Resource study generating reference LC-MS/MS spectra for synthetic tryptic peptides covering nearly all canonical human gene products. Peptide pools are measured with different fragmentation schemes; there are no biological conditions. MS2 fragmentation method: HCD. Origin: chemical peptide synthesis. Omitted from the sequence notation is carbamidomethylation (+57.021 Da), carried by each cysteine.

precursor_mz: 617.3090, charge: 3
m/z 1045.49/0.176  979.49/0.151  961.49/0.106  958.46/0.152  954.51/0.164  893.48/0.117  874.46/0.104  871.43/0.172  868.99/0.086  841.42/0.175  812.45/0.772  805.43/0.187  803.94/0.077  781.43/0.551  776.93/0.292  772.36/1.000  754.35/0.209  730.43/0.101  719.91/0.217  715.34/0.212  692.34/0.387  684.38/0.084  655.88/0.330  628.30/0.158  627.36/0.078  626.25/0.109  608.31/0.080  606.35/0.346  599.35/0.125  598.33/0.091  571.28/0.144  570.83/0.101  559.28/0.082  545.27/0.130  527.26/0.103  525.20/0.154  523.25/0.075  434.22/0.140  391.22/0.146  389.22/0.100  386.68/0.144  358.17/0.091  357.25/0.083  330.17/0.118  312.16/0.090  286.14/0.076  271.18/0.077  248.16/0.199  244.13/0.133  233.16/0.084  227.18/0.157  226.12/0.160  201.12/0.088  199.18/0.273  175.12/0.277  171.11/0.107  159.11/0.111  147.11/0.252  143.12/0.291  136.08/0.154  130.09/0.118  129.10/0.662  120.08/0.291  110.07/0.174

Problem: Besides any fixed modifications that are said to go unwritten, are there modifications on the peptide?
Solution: None to report.

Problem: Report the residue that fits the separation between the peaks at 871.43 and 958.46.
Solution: For a gap of 87.03, the match is serine (S), with residue mass 87.03.

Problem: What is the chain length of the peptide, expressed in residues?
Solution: The peptide is 18 residues long.

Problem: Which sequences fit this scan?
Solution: GLDKMFLSSVGSGHGETK
Estimated probability: 99%

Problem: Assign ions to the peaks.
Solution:
y8: 772.36
y1-H2O: 129.10
b6: 692.34
imm(F): 120.08
a2: 143.12
y1: 147.11
y7: 715.34
y8-H2O: 754.35
y2: 248.16
b7: 805.43
y11: 1045.49
imm(H): 110.07
y9: 871.43
y6: 628.30
y10: 958.46
b9: 979.49
y8++: 386.68
y4: 434.22
internal DK: 244.13
b5: 545.27
y1-NH3: 130.09
b2: 171.11
b9-H2O: 961.49
b5-H2O: 527.26
y7++: 358.17
internal LS: 201.12
b11-H2O++: 559.28
b3: 286.14
y11++: 523.25

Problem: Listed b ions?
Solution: b2, b3, b5, b6, b7 and b9.

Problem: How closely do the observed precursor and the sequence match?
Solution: The calculated m/z equals 617.3086; accordingly, the error equals +0.6 ppm.